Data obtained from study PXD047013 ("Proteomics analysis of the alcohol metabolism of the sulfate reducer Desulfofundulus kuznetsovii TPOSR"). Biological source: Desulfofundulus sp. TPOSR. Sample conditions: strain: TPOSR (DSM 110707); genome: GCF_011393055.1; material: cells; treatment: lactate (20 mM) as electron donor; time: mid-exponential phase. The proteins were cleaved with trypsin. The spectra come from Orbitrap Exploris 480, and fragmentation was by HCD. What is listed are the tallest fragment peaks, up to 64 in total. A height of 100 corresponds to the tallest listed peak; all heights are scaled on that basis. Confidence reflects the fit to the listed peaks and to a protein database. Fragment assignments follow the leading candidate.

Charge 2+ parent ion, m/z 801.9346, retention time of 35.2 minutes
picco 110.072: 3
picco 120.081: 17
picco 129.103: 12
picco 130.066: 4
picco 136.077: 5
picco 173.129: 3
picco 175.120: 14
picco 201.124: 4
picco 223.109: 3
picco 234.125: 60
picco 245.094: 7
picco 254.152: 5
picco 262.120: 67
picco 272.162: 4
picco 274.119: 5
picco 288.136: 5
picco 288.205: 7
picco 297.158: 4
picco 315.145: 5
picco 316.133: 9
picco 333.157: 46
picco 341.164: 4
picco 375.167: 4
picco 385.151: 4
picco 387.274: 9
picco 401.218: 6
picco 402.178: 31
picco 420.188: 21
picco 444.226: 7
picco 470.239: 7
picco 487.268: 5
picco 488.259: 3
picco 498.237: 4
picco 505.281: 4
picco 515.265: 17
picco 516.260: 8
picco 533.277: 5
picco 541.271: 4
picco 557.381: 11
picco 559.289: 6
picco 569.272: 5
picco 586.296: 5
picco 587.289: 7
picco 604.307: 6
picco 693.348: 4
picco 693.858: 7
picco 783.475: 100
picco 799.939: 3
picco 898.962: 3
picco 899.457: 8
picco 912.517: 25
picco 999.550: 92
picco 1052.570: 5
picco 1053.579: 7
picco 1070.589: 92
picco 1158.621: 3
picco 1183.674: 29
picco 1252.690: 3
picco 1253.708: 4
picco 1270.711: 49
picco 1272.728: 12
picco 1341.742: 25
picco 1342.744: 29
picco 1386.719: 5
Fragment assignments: 175.120 -> y1 +R; 288.205 -> y2 +L; 387.274 -> y3 +V; 557.381 -> y5 +AV; 783.475 -> y7 +PE; 912.517 -> y8 +E; 999.550 -> y9 +S; 1070.589 -> y10 +A; 1183.674 -> y11 +L; 1270.711 -> y12 +S; 1341.742 -> y13 +A; 262.120 -> b2 +NF; 333.157 -> b3 +A; 420.188 -> b4 +S; 533.277 -> b5 +L; 604.307 -> b6 +A; 1052.570 -> y10-18; 1252.690 -> y12-18; 245.094 -> b2-17; 315.145 -> b3-18; 316.133 -> b3-17; 402.178 -> b4-18; 515.265 -> b5-18; 586.296 -> b6-18; 587.289 -> b6-17; 234.125 -> a2; 505.281 -> a5; 173.129 -> int(SL-28); 201.124 -> int(SL); 254.152 -> int(ASL-18); 272.162 -> int(ASL); 120.081 -> immonium F; 1342.744 -> y13 M+1
Assignment: NFASLASEPEAVVLR
Probability: 0.99
Mods: none
Precursor error: +8.3 ppm
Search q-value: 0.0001
Measured neutral mass: 1601.855 Da
Residues the ladder does not order: N1-F2, P9-E10, A11-V12